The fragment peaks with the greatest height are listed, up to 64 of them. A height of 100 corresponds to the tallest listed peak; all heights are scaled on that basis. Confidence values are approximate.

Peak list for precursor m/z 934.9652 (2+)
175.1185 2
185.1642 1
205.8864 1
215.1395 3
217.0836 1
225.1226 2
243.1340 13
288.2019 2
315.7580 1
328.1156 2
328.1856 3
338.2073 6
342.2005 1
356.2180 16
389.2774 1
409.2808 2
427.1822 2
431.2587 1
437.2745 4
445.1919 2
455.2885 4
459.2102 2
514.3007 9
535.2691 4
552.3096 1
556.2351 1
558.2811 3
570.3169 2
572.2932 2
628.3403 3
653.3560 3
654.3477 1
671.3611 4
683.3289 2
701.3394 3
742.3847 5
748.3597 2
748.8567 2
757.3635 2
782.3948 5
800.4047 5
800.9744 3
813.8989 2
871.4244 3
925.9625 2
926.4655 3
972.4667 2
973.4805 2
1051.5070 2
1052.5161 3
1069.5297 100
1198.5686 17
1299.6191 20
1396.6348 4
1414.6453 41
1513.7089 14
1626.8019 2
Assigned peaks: 1069.5297: y9, 1414.6453: y12, 1299.6191: y11, 1198.5686: y10, 356.2180: b3, 1513.7089: y13, 243.1340: b2, 514.3007: y4, 338.2073: b3-H2O, 782.3948: b7-H2O, 800.4047: b7, 742.3847: y6, 455.2885: b4, 535.2691: y9(2+), 1396.6348: y12-H2O, 671.3611: b6, 437.2745: b4-H2O, 628.3403: y5, 653.3560: b6-H2O, 1052.5161: y9-NH3, 871.4244: y7, 215.1395: a2, 328.1856: int LVD, 926.4655: parent-NH3(2+), 757.3635: y13(2+), 570.3169: b5, 748.8567: y13-NH3(2+), 175.1185: y1, 1626.8019: y14, 748.3597: y13-H2O(2+), 1051.5070: y9-H2O, 925.9625: parent-H2O(2+), 288.2019: y2, 972.4667: y8, 813.8989: y14(2+), 445.1919: int VDTE, 225.1226: b2-H2O, 552.3096: b5-H2O, 556.2351: int PTENN, 217.0836: int DT
Leading candidate: ELLVDTEPTENNPEIR
P(correct): 99%
Calculated monoisotopic mass: 1867.9163 Da
Share of listed intensity explained: 91%
Species: Ferrimicrobium acidiphilum
Observed mass: 1867.916 Da
Order not shown by the fragments: E1-L2, P13-E14

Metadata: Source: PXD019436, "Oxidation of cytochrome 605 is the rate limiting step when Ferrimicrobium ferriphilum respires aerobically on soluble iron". This sample is of Ferrimicrobium acidiphilum DSM 19497 origin. Conditions of this sample: strain: DSM 19497; material: cells. Cleavage enzyme: trypsin. The peptide ions were fragmented by HCD; the mass spectrometer was Orbitrap Fusion.